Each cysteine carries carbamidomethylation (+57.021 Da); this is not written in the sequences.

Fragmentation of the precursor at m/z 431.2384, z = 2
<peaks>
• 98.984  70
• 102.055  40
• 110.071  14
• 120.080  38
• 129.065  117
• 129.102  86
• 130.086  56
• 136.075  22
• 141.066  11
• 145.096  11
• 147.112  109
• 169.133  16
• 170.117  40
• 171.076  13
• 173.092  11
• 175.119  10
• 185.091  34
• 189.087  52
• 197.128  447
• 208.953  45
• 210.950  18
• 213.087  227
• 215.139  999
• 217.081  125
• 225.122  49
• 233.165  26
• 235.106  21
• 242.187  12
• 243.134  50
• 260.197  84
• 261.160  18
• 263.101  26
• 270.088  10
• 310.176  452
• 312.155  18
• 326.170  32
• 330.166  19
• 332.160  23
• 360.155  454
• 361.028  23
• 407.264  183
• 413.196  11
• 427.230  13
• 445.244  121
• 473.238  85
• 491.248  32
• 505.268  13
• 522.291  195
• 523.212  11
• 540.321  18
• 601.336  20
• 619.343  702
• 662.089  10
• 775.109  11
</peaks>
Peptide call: EIPDFLK (leaning); or ELPDFIK (doubtful)
Observed mass: 860.462 Da
Matched peaks (top candidate):
<peaks>
• 98.984  70 = n/a
• 102.055  40 = a1
• 110.071  14 = n/a
• 120.080  38 = Imm-F
• 129.065  117 = n/a
• 129.102  86 = y1-H2O
• 130.086  56 = y1-NH3
• 136.075  22 = n/a
• 141.066  11 = n/a
• 145.096  11 = n/a
• 147.112  109 = y1
• 169.133  16 = n/a
• 170.117  40 = n/a
• 171.076  13 = n/a
• 173.092  11 = n/a
• 175.119  10 = n/a
• 185.091  34 = PD-CO internal
• 189.087  52 = n/a
• 197.128  447 = n/a
• 208.953  45 = n/a
• 210.950  18 = n/a
• 213.087  227 = PD internal
• 215.139  999 = a2
• 217.081  125 = n/a
• 225.122  49 = b2-H2O
• 233.165  26 = FL-CO internal
• 235.106  21 = DF-CO internal
• 242.187  12 = y2-H2O
• 243.134  50 = b2
• 260.197  84 = y2
• 261.160  18 = FL internal
• 263.101  26 = DF internal
• 270.088  10 = n/a
• 310.176  452 = y5(2+)
• 312.155  18 = n/a
• 326.170  32 = IPD internal
• 330.166  19 = n/a
• 332.160  23 = n/a
• 360.155  454 = PDF internal
• 361.028  23 = n/a
• 407.264  183 = y3
• 413.196  11 = n/a
• 427.230  13 = n/a
• 445.244  121 = n/a
• 473.238  85 = IPDF internal
• 491.248  32 = n/a
• 505.268  13 = y4-NH3
• 522.291  195 = y4
• 523.212  11 = n/a
• 540.321  18 = n/a
• 601.336  20 = y5-H2O
• 619.343  702 = y5
• 662.089  10 = n/a
• 775.109  11 = n/a
</peaks>

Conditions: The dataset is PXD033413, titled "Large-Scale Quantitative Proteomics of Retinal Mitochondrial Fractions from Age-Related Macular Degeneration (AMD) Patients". Sample origin: Homo sapiens. Sample details: material: retinal pigment epithelium, organelle-enriched fraction; clinical group: early AMD (Minnesota Grading System stage 2). Peptides were generated by digestion with trypsin. For these measurements the instrument was Orbitrap Fusion Lumos.